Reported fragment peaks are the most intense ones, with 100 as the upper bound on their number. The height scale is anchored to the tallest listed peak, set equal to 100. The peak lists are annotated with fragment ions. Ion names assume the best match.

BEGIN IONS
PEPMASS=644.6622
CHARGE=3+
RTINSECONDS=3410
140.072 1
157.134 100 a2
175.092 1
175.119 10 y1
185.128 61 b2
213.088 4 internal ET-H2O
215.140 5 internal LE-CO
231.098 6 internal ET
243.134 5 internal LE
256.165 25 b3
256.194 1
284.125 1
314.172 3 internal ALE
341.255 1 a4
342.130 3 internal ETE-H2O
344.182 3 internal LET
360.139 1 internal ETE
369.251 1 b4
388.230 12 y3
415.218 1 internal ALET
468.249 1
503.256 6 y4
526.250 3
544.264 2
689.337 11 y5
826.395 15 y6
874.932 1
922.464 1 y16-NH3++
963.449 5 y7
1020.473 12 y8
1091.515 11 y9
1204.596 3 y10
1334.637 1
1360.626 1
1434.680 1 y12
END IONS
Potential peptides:
* AIALETELAGHHWDNVR, probability 99%
PTMs: none | Error: -0.1 ppm | Intensity explained: 96%

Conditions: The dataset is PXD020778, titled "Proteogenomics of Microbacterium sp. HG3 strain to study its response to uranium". Taxon: Microbacterium sp. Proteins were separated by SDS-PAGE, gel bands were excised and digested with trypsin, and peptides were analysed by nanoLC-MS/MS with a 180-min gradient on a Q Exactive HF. Sample conditions: strain: HG3. The proteins were cleaved with trypsin. Acquired on Q Exactive HF.